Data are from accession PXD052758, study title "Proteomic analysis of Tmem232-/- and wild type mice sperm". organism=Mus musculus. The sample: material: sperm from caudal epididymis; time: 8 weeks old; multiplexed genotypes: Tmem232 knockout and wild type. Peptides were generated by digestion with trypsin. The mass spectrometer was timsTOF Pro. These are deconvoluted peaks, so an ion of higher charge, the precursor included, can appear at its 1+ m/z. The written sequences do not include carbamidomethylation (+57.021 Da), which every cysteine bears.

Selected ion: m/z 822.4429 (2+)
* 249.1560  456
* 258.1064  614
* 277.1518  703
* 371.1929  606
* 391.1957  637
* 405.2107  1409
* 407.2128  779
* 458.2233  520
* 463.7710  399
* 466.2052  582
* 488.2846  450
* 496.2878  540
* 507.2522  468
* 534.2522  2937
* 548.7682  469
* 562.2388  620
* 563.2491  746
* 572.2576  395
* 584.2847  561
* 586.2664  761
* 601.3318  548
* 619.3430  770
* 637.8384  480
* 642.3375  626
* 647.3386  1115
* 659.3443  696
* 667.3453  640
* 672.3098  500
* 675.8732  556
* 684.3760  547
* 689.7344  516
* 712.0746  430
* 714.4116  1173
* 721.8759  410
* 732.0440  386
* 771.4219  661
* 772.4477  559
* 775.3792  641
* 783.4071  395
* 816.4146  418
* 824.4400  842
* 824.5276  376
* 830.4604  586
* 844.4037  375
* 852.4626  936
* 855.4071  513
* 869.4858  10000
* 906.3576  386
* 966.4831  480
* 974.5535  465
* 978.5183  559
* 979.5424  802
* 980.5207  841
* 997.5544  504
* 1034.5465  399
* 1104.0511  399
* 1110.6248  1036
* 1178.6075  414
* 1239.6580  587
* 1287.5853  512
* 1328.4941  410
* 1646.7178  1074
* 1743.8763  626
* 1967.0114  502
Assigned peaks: 496.29 y4; 659.34 y5; 772.45 y6; 869.49 y7; 997.55 y8; 1110.62 y9; 1239.66 y10; 684.38 y11++; 277.15 b2; 405.21 b3; 534.25 b4; 647.34 b5; 852.46 y7-NH3; 980.52 y8-NH3; 249.16 a2; 619.34 a5; 258.11 QE internal; 371.19 QEL internal; 391.20 YLN internal; 601.33 PLYLN internal; 714.41 PLYLNL internal
First choice: LYQELQPLYLNLH [99%]
Mods: none
Elemental formula: C78H118N18O21
Calculated monoisotopic mass: 1642.8719 Da
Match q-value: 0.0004
Source protein: Angiotensin-converting enzyme (Ace, P09470)
Protein's organism: Mus musculus
Neutral mass: 1642.871 Da
Peptide ends: one end was not made by the enzyme